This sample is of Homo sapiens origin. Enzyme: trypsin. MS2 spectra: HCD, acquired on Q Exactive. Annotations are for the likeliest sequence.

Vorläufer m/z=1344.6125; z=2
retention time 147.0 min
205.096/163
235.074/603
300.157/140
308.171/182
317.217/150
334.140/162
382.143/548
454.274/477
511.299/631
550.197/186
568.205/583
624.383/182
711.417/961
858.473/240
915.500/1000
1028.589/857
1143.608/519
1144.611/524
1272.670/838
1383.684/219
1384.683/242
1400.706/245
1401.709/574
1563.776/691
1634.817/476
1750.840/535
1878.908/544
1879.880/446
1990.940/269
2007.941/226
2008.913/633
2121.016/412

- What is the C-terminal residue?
  Lysine (K).

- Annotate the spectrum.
  - 317.217: y3 +LGK
- 454.274: y4 +H
- 511.299: y5 +G
- 624.383: y6 +L
- 711.417: y7 +S
- 858.473: y8 +F
- 915.500: y9 +G
- 1028.589: y10 +L
- 1143.608: y11 +D
- 1272.670: y12 +E
- 1400.706: y13 +Q
- 1563.776: y14 +Y
- 1634.817: y15 +A
- 1878.908: y17 +ED
- 2007.941: y18 +E
- 2121.016: y19 +I
- 235.074: b2 +M[Oxidation]S
- 382.143: b3 +F
- 568.205: b5 +GE
- 1383.684: y13-NH3
- 1990.940: y18-NH3
- 550.197: b5-H2O
- 205.096: FG internal
- 300.157: GEI internal
- 308.171: LGH internal
- 334.140: FGE internal
- 1144.611: y11 M+1
- 1384.683: y13-NH3 M+1

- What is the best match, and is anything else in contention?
  M[Oxidation]SFGEIEEDAYQEDLGFSLGHLGK - near certain

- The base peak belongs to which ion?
  Peak at m/z 915.500, assigned y9: the last 9 residues (GFSLGHLGK), charge 1+.

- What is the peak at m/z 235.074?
  Identity of m/z 235.074: b2 - the first 2 residues (MS), charge 1+.

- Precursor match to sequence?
  The calculated m/z is 1344.6103, so the error is +1.6 ppm.